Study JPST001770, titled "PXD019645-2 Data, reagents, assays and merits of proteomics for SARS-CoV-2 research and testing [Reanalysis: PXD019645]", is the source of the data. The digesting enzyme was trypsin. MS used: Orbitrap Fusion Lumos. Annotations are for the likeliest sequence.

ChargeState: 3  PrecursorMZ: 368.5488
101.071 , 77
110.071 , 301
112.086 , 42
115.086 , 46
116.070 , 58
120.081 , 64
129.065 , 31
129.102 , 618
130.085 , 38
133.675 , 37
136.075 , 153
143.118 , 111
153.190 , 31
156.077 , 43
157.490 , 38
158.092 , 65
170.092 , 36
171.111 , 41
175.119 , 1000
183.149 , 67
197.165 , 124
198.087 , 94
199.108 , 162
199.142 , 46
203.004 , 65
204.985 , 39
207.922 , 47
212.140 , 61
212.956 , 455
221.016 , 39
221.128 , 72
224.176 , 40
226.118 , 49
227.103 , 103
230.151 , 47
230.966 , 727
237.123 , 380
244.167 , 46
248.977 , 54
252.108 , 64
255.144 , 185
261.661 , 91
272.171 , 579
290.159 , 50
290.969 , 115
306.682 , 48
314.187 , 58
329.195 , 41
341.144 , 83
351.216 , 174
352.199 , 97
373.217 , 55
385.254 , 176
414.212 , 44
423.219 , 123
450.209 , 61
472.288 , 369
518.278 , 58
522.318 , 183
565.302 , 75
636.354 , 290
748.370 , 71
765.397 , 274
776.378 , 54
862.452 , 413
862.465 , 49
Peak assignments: 175.119 y1 +R, 272.171 y2 +P, 385.254 y3 +L, 522.318 y4 +H, 261.661 y4 2+, 636.354 y5 +N, 765.397 y6 +E, 862.452 y7 +P, 158.092 y1-NH3, 255.144 y2-NH3, 748.370 y6-NH3, 423.219 y7-NH3 2+, 224.176 b2-H2O, 565.302 b5-NH3, 199.108 int(PE-CO), 227.103 int(PE), 252.108 int(NH), 341.144 int(PEN), 110.071 H immonium, 112.086 R-NH3 immonium
Matches:
1. KLPENHLPR: secure, 99%
Monoisotopic mass: 1102.6247 Da
Cleavages seen: 7 of 8
Precursor neutral mass: 1102.625 Da
Order taken from the database: K1-L2